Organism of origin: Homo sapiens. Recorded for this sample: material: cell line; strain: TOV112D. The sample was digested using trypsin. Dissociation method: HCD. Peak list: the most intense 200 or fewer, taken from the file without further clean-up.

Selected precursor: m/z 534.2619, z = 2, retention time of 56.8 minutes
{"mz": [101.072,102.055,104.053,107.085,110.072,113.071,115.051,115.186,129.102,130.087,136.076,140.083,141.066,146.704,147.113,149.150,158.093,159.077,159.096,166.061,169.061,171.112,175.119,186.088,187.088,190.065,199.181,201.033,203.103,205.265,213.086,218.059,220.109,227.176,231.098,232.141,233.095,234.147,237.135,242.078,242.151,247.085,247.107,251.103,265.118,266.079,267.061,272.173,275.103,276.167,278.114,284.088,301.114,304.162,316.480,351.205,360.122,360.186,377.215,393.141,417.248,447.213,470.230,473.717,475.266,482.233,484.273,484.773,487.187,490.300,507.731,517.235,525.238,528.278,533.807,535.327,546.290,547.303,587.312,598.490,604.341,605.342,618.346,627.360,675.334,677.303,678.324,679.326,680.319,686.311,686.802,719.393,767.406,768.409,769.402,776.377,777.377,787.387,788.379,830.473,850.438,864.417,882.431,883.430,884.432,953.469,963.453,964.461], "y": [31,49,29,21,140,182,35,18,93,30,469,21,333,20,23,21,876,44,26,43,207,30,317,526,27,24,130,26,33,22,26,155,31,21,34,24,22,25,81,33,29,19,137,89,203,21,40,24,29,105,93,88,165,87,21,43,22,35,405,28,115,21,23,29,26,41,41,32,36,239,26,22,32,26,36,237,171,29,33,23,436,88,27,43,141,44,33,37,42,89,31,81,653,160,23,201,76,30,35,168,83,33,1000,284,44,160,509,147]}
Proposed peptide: NADYNITTR 99%
Elemental formula: C44H70N14O17
Calculated mass: 1066.5043 Da
Protein's organism: Homo sapiens
Neutral mass: 1066.509 Da
Order taken from the database: none
Explained peaks: 175.12 y1, 276.17 y2, 377.22 y3, 490.30 y4, 604.34 y5, 767.41 y6, 882.43 y7, 953.47 y8, 186.09 b2, 301.11 b3, 360.19 y3-NH3, 587.31 y5-NH3, 864.42 y7-H2O, 169.06 b2-NH3, 284.09 b3-NH3, 158.09 a2, 203.10 internal-TT, 278.11 internal-YN, 393.14 internal-DYN, 136.08 imm(Y), 159.10 a2 13C, 605.34 y5 13C, 768.41 y6 13C, 883.43 y7 13C, 884.43 y7 13C2